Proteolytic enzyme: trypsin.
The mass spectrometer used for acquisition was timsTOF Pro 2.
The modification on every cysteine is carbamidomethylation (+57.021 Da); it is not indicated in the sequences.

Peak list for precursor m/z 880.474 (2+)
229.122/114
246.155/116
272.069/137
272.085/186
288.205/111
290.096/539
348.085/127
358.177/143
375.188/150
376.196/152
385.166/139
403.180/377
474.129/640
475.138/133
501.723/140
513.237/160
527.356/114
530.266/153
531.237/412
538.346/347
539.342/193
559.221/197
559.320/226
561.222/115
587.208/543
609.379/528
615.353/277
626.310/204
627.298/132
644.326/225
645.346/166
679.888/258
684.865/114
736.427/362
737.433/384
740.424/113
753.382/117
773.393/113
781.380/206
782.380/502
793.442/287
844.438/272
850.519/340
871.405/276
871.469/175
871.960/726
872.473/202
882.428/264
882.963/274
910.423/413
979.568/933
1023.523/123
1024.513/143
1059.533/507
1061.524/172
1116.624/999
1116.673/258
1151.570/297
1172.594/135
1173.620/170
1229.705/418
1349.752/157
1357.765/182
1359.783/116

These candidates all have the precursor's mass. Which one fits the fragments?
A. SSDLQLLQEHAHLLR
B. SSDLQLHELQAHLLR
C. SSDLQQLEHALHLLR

Candidate B, SSDLQLHELQAHLLR. Count of matched b and y ions: 13 for A, 19 for B and 9 for C.

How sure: near certain, 99%
Peak annotations: 272.085 = b3-H2O; 288.205 = y2; 290.096 = b3; 375.188 = a4; 385.166 = b4-H2O; 403.180 = b4; 513.237 = b5-H2O; 531.237 = b5; 538.346 = y4; 609.379 = y5; 615.353 = y10++; 626.310 = b6-H2O; 627.298 = b6-NH3; 644.326 = b6; 737.433 = y6; 753.382 = a7; 781.380 = b7; 793.442 = y13++; 850.519 = y7; 871.469 = precursor-H2O++; 871.960 = precursor-NH3++; 882.428 = a8; 910.423 = b8; 979.568 = y8; 1023.523 = b9; 1116.624 = y9; 1151.570 = b10; 1229.705 = y10; 1357.765 = y11